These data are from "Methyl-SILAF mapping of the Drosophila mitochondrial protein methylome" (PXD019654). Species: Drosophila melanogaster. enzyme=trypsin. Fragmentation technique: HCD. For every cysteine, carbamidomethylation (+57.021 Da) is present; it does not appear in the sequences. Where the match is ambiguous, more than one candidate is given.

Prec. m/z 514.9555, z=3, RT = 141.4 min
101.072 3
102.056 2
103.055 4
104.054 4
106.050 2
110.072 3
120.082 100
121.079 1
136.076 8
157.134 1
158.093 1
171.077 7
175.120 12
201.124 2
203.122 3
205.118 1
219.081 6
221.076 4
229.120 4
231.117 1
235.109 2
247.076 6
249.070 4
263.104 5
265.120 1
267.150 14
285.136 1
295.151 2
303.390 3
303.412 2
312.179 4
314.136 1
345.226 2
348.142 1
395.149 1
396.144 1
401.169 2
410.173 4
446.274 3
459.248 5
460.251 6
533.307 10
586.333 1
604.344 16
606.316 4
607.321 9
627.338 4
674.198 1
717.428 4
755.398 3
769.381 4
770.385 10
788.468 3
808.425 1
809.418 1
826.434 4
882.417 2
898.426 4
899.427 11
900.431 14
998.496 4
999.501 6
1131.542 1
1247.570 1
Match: SPTDLLQALASTVAR, confident
Mods: none
Elemental formula: C66H115N19O23
Precursor error: +2.2 ppm
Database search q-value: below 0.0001
From protein: Small ribosomal subunit protein mS39 (Ptcd3, A1Z9A8)
Protein positions: 46-60
Organism: Drosophila melanogaster
Precursor neutral mass: 1541.845 Da
Order not fixed by the main ion series: S1-D4, V13-A14
Peak labels: 101.072 -> imm. Q | 158.093 -> y1-NH3 | 175.120 -> y1 | 345.226 -> y3 | 401.169 -> b4 | 446.274 -> y4 | 533.307 -> y5 | 586.333 -> y6-H2O | 604.344 -> y6 | 627.338 -> b6 | 717.428 -> y7 | 755.398 -> b7 | 788.468 -> y8 | 808.425 -> b8-H2O | 826.434 -> b8